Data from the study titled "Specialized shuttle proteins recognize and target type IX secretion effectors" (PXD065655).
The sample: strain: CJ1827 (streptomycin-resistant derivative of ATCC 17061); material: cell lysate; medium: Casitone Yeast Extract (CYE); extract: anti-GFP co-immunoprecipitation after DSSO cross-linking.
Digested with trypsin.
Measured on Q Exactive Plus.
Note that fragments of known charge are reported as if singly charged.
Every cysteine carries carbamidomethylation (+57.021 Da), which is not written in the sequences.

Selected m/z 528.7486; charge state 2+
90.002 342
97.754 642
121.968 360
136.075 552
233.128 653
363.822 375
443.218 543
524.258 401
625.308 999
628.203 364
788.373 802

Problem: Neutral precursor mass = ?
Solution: The calculation (m/z − 1.00728) × 2 returns 1055.483 Da.

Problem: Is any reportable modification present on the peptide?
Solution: No.

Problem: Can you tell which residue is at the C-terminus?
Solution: R, that is, arginine.

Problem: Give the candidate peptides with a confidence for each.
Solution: GNPYTYWR
Confidence in the match: 99%

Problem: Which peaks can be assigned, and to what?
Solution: 625.31 is y4, 788.37 is y5, 136.08 is immonium Y, 443.22 is y6(2+), 524.26 is y3

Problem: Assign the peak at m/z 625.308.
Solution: The peak at m/z 625.308 comes from y4, that is, the last 4 residues (TYWR), charge 1+.

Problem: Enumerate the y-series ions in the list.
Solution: y3, y4, y5 and y6.

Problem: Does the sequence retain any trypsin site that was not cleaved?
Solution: Count: 0.

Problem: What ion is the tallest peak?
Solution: The peak at m/z 625.308 comes from y4, that is, the last 4 residues (TYWR), charge 1+.